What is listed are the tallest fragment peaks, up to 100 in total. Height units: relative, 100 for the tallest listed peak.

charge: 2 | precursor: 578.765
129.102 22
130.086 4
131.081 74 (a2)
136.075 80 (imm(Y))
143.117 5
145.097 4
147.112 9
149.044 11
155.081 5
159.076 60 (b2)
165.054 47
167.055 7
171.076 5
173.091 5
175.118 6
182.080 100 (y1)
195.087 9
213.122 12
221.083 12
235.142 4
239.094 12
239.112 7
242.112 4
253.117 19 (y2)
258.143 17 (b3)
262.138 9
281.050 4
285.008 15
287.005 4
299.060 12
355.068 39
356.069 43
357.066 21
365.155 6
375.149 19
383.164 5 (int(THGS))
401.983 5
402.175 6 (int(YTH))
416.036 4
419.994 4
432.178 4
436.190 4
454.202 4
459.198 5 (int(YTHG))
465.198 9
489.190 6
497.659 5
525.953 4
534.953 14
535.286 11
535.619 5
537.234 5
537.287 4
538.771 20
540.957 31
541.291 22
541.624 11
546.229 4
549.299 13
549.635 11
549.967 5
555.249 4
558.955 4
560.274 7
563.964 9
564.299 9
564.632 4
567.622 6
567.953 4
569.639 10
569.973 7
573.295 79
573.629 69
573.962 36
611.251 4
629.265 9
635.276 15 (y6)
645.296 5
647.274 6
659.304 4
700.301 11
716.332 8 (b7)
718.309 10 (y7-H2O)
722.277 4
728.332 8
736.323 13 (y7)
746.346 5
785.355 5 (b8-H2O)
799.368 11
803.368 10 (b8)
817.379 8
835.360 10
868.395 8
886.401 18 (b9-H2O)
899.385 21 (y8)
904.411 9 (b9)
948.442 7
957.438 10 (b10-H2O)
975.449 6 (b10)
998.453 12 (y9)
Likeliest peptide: SAVYTHGSTAY
How sure: firm
Modified residues: none | Elemental formula: C51H73N13O18 | Calculated monoisotopic mass: 1155.5197 Da | Share of listed intensity explained: 35% | Bond coverage: 8 of 10 | Species: Mus musculus | Peptide ends: one end was not made by the enzyme | Stretches of unproven order: S1-A2, H6-G7

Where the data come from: The sample is from Mus musculus. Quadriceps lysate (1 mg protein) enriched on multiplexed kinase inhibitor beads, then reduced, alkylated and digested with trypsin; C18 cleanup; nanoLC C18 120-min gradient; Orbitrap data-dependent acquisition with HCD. Conditions of this sample: strain: C57BL/6J; material: quadriceps muscle; extract: multiplexed kinase inhibitor bead enrichment. Proteolysis: trypsin. Recorded with HCD fragmentation (instrument: Q Exactive HF).